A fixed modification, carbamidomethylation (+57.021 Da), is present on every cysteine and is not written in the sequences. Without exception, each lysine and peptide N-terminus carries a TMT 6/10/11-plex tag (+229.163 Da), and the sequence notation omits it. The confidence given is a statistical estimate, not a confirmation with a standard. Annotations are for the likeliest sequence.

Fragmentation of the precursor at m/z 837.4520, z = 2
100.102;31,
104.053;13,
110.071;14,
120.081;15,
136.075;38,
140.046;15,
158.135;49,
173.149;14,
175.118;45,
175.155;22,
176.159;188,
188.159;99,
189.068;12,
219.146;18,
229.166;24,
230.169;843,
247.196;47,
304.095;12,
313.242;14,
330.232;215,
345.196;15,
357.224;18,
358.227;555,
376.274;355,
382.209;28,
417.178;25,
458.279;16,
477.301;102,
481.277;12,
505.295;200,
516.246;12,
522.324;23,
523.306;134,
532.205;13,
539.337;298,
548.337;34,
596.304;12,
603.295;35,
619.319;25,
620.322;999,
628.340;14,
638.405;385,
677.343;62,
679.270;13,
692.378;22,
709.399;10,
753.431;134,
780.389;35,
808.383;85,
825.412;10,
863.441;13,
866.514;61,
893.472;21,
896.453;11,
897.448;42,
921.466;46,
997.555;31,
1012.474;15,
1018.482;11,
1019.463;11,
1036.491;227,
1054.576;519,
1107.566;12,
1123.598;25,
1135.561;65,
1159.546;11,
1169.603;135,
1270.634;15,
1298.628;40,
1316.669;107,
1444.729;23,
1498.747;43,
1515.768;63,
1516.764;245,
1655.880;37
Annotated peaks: y1 (376.274) | y2 (539.337) | y3 (638.405) | y4 (753.431) | y5 (866.514) | y6 (997.555) | y7 (1054.576) | y8 (1169.603) | y9 (1316.669) | b1 (358.227) | b2 (505.295) | b3 (620.322) | b4 (677.343) | b5 (808.383) | b6 (921.466) | b7 (1036.491) | b8 (1135.561) | b9 (1298.628) | b3-NH3 (603.295) | b7-H2O (1018.482) | b7-NH3 (1019.463) | a1 (330.232) | a2 (477.301) | a5 (780.389) | a6 (893.472) | a8 (1107.566) | a9 (1270.634) | internal-GM (189.068) | internal-N[Deamidated]GM (304.095) | internal-N[Deamidated]GMI (417.178) | immonium M (104.053) | immonium F (120.081) | immonium Y (136.075) | intact tag (230.169)
Top hit: QFN[Deamidated]GMIDVYK (99%)
Chemical formula: C71[13C]8H122N14[15N]2O21S | Precursor error: -0.3 ppm | Matched intensity: 79% | Backbone bonds with an ion: 9 of 9 | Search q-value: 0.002 | Measured neutral mass: 1672.889 Da

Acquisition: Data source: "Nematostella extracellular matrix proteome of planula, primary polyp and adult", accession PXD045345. The sample was taken from Nematostella vectensis. Sample details: material: decellularized mesoglea (extracellular matrix). Peptides were generated by digestion with trypsin. Spectra were acquired on Q Exactive.